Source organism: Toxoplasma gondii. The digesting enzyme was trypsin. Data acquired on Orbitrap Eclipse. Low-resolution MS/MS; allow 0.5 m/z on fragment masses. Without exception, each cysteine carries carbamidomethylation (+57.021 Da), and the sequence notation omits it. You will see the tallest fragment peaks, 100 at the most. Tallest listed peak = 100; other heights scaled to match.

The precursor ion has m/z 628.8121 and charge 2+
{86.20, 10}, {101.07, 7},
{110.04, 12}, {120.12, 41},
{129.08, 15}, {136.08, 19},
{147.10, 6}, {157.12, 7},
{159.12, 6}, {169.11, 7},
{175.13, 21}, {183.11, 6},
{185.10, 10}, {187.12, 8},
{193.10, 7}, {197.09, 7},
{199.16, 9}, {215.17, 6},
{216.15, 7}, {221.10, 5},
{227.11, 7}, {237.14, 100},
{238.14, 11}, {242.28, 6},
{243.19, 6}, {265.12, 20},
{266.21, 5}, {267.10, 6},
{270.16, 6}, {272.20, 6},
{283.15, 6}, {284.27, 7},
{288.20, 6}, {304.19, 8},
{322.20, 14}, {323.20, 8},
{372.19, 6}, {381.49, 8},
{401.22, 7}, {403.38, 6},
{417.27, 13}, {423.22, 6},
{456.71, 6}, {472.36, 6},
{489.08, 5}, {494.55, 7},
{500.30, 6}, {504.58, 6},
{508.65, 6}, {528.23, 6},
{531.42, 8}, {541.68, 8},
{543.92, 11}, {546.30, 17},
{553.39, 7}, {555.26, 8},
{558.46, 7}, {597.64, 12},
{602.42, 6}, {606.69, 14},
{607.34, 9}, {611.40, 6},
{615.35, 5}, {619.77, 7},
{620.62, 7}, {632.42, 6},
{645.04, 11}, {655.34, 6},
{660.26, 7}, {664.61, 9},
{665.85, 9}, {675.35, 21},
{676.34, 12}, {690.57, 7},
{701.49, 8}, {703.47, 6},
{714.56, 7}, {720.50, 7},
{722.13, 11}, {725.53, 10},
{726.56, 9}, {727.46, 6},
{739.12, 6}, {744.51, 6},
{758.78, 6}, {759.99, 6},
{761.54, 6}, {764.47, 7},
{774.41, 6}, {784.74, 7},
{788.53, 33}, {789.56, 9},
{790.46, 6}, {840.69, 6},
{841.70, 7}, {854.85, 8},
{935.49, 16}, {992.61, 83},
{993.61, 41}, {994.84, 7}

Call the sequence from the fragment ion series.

Precursor neutral mass is 1255.610 Da (m/z 628.8121, charge state 2+).

y ions, from the C-terminus, starting at water plus a proton (19.018):
y1 175.13: +156.11 = R
y3 417.27: +242.14 = tentatively E + L/I, or K/Q + N, order unknown
y4 546.30: +129.03 = E
y5 675.35: +129.05 = E
y6 788.53: +113.18 = L/I
y8 992.61: +204.08 = tentatively F + G, or G + M(+15.99), order unknown
The last y ion falls 264.01 short of MH+, which corresponds to tentatively T + Y, order unknown

In the b series, reading runs from the N-terminus and begins at a proton (1.007):
b2 265.12: +264.11 = tentatively T + Y, order unknown
b3 322.20: +57.08 = G

Given the precursor mass, the b ion at 322.20 and the y ion at 788.53 break bonds that are 146.89 apart: F

What the steps support is [264.11]GFLEE[242.14]R; they leave the rest open. Leu and Ile weigh the same, so both are written L.

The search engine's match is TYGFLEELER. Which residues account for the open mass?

264.11 Da is TY, whose residues add up to 264.111.
242.14 Da is LE, whose residues add up to 242.127.
Whole peptide: calculated 1255.608 Da, measured 1255.610.

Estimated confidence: 0.99
Annotation: Imm-L/I at 86.20, Imm-F at 120.12, Imm-Y at 136.08, y1-18 at 157.12, y1 at 175.13, a2 at 237.14, b2 at 265.12, y2 or b3-18 at 304.19, b3 at 322.20, y3 at 417.27, y4 at 546.30, y5 at 675.35, y5 M+1 at 676.34, y6 at 788.53, y6 M+1 at 789.56, y7 or b8-18 at 935.49, y8 at 992.61, y8 M+1 at 993.61